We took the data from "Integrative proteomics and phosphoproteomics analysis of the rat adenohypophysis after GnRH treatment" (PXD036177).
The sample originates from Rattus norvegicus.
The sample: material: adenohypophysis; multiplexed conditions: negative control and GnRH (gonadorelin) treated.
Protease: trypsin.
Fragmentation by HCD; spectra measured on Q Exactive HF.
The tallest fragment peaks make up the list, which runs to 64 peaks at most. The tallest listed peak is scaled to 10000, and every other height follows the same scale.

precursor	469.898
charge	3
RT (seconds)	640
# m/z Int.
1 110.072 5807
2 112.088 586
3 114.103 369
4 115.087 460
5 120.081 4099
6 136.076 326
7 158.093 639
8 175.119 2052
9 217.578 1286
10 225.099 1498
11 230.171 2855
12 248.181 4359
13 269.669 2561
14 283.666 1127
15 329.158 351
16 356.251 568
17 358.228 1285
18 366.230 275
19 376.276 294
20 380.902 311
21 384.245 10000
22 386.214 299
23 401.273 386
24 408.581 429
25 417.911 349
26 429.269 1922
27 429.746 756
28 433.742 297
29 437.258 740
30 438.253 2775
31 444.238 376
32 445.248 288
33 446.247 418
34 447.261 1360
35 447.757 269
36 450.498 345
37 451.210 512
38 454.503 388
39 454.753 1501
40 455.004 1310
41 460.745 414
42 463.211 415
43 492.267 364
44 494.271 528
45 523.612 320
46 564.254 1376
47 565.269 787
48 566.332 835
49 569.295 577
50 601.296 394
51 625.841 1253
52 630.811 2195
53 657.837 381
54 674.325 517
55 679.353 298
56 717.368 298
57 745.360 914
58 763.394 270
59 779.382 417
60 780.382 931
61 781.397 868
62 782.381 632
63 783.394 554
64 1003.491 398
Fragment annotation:
- y1, 175.119
- y3, 463.211
- y4, 564.254
- y11 2+, 630.811
- b6, 674.325
- b7, 745.360
- y1-NH3, 158.093
- b6-NH3 2+, 329.158
- a7, 717.368
- imm(R-NH3), 112.088
- imm(F), 120.081
Best candidate: FGSRPEAVTQC[Carbamidomethyl]R (favoured, 75%)